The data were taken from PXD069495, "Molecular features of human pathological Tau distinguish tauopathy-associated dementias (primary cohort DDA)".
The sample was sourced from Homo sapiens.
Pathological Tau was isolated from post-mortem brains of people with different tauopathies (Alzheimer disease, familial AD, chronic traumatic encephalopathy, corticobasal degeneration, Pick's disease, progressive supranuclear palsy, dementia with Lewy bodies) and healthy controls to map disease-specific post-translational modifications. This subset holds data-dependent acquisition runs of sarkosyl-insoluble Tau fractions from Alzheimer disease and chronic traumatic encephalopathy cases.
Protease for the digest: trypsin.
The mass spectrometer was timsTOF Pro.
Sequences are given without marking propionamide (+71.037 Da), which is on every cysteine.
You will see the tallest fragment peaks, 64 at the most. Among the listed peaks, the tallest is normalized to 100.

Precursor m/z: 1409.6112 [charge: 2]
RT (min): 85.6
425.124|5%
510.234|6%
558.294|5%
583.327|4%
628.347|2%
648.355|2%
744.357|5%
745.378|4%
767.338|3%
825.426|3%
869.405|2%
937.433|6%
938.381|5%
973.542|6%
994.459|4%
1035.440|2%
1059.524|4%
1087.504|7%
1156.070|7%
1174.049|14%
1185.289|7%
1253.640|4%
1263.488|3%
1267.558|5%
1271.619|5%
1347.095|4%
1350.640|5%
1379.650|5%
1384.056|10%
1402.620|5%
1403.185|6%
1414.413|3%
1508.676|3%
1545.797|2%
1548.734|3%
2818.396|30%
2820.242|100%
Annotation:
767.338,y6
994.459,y9
937.433,b8
Sequences that fit:
  YDATMIEINPMVEDSDGAVLCM[Oxidation]DAK	possible, 50%
  YDATMIEINPM[Oxidation]VEDSDGAVLCMDAK	unlikely, 5%
The fragments leave the site open.